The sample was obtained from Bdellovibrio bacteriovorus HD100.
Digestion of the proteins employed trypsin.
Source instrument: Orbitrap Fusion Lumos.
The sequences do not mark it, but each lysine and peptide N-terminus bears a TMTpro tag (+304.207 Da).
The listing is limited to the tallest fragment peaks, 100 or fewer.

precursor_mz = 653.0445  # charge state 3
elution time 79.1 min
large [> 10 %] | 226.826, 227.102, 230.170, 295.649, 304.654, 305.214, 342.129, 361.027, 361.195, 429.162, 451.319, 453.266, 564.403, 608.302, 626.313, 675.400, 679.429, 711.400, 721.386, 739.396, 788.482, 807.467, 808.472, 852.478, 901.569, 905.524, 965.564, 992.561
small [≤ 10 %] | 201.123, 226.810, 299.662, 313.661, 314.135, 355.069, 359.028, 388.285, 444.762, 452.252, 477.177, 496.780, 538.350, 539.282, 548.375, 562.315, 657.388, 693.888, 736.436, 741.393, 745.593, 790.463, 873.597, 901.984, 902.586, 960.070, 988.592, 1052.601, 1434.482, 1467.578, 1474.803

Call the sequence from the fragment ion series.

The precursor, m/z 653.0445 with charge state 3+, has neutral mass 1956.112 Da.

y series from the C-terminal end, starting value H2O + H+ (19.018):
y1 451.319: +432.301 = K(+304.21)
y2 564.403: +113.084 = L/I
y3 679.429: +115.026 = D
y4 808.472: +129.043 = E
y5 905.524: +97.052 = P
y6 992.561: +87.037 = S
Taking the last y ion from MH+ leaves 964.56 = an open gap

Starting from a proton (1.007), the b series reads from the N-terminus:
b1 452.252: +451.245 = M(+15.99) with the terminal +304.21
b2 539.282: +87.030 = S
b3 626.313: +87.031 = S
b4 739.396: +113.083 = L/I
b5 852.478: +113.082 = L/I
b6 965.564: +113.086 = L/I
b7 1052.601: +87.037 = S

Record: peptide M[+15.9949]SSLLISPEDLK, matched; mass 1956.110 Da, calculated. These steps cannot tell L from I.

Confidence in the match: 99%
Peak identities: 201.123 [internal SL] | 227.102 [internal PE] | 305.214 [cleaved tag] | 314.135 [internal SPE] | 342.129 [internal PED] | 429.162 [internal SPED] | 451.319 [y1+] | 452.252 [b1+] | 453.266 [y5++] | 496.780 [y6++] | 539.282 [b2+] | 562.315 [b3-CH4SO+] | 564.403 [y2+] | 608.302 [b3-H2O+] | 626.313 [b3+] | 675.400 [b4-CH4SO+] | 679.429 [y3+] | 711.400 [a4+] | 721.386 [b4-H2O+] | 739.396 [b4+] | 788.482 [b5-CH4SO+] | 790.463 [y4-H2O+] | 808.472 [y4+] | 852.478 [b5+] | 901.569 [b6-CH4SO+] | 905.524 [y5+] | 965.564 [b6+] | 988.592 [b7-CH4SO+] | 992.561 [y6+] | 1052.601 [b7+]